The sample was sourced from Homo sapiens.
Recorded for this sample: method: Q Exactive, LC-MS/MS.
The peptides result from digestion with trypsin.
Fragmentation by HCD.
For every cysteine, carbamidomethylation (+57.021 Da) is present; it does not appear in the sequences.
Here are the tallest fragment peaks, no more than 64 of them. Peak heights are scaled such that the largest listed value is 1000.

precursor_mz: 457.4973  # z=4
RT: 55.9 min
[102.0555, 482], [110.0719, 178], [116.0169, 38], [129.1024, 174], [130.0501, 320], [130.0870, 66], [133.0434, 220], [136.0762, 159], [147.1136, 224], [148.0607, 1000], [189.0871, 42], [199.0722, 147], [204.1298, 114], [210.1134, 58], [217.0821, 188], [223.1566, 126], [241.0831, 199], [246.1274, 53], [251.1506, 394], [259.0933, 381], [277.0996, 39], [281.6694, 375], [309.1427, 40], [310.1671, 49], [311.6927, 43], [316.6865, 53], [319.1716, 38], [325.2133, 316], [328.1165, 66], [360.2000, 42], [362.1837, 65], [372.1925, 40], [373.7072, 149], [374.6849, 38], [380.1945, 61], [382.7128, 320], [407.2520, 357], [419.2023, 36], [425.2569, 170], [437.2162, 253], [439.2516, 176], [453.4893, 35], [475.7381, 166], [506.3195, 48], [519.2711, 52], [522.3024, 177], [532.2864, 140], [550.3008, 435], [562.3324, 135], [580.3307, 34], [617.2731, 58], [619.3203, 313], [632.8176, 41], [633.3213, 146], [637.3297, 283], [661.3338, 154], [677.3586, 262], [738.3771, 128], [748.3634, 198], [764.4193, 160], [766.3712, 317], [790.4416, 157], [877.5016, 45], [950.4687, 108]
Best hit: LRHVGSNLCLDSRTAK (almost certain)
Modifications: only the fixed ones; Molecular formula: C75H131N27O24S; Mass error: +1.1 ppm; Matched intensity: 37%; From protein: Polypeptide N-acetylgalactosaminyltransferase 2 (GALNT2, Q10471); Residues whose order the peaks leave open: L1-H3, S6-N7, S12-A15
Ions assigned:
[102.0555, 482] (n/a), [110.0719, 178] (imm. H), [116.0169, 38] (n/a), [129.1024, 174] (y(1)-H2O+), [130.0501, 320] (n/a), [130.0870, 66] (y(1)-NH3+), [133.0434, 220] (imm. C(cam)), [136.0762, 159] (n/a), [147.1136, 224] (y(1)+), [148.0607, 1000] (n/a), [189.0871, 42] (n/a), [199.0722, 147] (n/a), [204.1298, 114] (b(3)++), [210.1134, 58] (n/a), [217.0821, 188] (n/a), [223.1566, 126] (n/a), [241.0831, 199] (n/a), [246.1274, 53] (n/a), [251.1506, 394] (n/a), [259.0933, 381] (n/a), [277.0996, 39] (n/a), [281.6694, 375] (y(5)++), [309.1427, 40] (n/a), [310.1671, 49] (n/a), [311.6927, 43] (n/a), [316.6865, 53] (b(6)-H2O++), [319.1716, 38] (n/a), [325.2133, 316] (n/a), [328.1165, 66] (n/a), [360.2000, 42] (n/a), [362.1837, 65] (n/a), [372.1925, 40] (n/a), [373.7072, 149] (b(7)-H2O++), [374.6849, 38] (n/a), [380.1945, 61] (n/a), [382.7128, 320] (b(7)++), [407.2520, 357] (b(3)+), [419.2023, 36] (n/a), [425.2569, 170] (n/a), [437.2162, 253] (n/a), [439.2516, 176] (b(8)++), [453.4893, 35] (n/a), [475.7381, 166] (y(8)++), [506.3195, 48] (b(4)+), [519.2711, 52] (b(9)++), [522.3024, 177] (n/a), [532.2864, 140] (y(9)++), [550.3008, 435] (n/a), [562.3324, 135] (y(5)+), [580.3307, 34] (n/a), [617.2731, 58] (n/a), [619.3203, 313] (n/a), [632.8176, 41] (y(11)++), [633.3213, 146] (b(11)++), [637.3297, 283] (n/a), [661.3338, 154] (y(12)++), [677.3586, 262] (y(6)+), [738.3771, 128] (n/a), [748.3634, 198] (n/a), [764.4193, 160] (b(7)+), [766.3712, 317] (n/a), [790.4416, 157] (y(7)+), [877.5016, 45] (b(8)+), [950.4687, 108] (y(8)+)